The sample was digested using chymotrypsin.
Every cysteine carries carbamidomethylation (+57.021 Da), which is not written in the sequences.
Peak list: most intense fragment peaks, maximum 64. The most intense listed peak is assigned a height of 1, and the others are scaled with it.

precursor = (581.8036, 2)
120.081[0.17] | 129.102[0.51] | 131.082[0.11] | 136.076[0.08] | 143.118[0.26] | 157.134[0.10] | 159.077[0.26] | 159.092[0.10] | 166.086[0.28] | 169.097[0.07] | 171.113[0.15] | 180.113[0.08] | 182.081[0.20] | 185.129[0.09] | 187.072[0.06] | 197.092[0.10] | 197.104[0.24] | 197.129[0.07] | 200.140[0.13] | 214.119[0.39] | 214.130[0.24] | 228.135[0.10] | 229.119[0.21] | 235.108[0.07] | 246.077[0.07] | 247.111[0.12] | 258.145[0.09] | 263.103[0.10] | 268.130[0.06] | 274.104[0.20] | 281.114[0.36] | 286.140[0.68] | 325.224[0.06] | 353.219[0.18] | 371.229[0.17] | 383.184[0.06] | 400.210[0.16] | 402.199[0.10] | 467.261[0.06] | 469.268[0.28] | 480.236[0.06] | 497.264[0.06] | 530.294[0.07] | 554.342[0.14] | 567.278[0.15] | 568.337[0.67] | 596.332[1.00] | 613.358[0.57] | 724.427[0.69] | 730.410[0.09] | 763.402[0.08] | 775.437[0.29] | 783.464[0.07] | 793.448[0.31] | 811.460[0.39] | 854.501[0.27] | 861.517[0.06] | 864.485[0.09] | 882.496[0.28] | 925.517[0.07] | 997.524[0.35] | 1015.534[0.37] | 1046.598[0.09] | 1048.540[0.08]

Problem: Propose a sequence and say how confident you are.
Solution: GRWPVKSADF, probability 99%

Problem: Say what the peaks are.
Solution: immonium F (120.081), immonium W (159.092), y1 (166.086), b2-NH3 (197.104), b2 (214.130), y2-H2O (263.103), SAD internal (274.104), y2 (281.114), PVK internal (325.224), b3-NH3 (383.184), b3 (400.210), KSAD internal (402.199), a4 (469.268), b4-NH3 (480.236), b4 (497.264), y5 (567.278), a5 (568.337), b5 (596.332), b6 (724.427), y7 (763.402), a7 (783.464), b7-H2O (793.448), b7 (811.460), a8 (854.501), b8-H2O (864.485), b8 (882.496), b9 (997.524)